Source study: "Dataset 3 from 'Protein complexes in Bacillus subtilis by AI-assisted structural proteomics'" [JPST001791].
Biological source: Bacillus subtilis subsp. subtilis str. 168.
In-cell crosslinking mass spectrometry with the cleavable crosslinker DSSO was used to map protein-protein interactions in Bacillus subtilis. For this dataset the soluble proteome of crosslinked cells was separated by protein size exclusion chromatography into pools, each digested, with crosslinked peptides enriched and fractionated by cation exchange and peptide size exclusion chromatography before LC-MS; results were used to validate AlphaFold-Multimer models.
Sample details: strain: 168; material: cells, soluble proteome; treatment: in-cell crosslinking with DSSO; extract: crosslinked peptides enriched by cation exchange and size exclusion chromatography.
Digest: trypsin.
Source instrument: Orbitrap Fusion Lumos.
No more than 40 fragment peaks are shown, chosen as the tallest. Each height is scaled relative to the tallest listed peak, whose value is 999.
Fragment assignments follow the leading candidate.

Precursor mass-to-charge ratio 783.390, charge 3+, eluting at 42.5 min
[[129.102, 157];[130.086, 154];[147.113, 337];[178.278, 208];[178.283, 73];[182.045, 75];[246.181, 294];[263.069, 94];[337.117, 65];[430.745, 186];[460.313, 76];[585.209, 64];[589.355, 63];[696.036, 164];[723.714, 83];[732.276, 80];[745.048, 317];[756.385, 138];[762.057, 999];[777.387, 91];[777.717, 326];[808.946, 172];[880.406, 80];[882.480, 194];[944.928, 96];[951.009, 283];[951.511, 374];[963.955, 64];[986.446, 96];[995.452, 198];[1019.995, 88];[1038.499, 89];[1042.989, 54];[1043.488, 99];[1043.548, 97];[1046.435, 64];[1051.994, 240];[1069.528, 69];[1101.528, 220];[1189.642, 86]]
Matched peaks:
147.113 y1 +K
246.181 y2 +V
460.313 y4 +TI
589.355 y5 +E
430.745 y7 2+ +RD
1189.642 y10 +TID
808.946 y14 2+
882.480 y15 2+ +F
951.009 y16 2+ +H
1043.548 y18 2+ +GQ
696.036 y18 3+
745.048 y19 3+ +M[Oxidation]
263.069 b2 +DM[Oxidation]
585.209 b5 +GQH
732.276 b6 +F
1046.435 b9 +SNL
880.406 b15 2+
944.928 b16 2+ +E
995.452 b17 2+ +T
1051.994 b18 2+ +I
1101.528 b19 2+ +V
129.102 y1-H2O
130.086 y1-NH3
986.446 b17-H2O 2+
1042.989 b18-H2O 2+
1043.488 b18-NH3 2+
762.057 p-CH4SO 3+
777.387 p-H2O 3+
777.717 p-NH3 3+
951.511 y16 2+ 13C
Proposed peptides:
1. DM[Oxidation]GQHFSNLITIDRDETIVK (0.99)
Modified residues: oxidation on M2 | Elemental formula: C100H162N28O35S | Calculated monoisotopic mass: 2347.1478 Da | Protein: DNA topoisomerase 4 subunit A (parC, Q45066) | Order not fixed by the main ion series: G3-Q4, S7-L9, T11-D13, R14-D15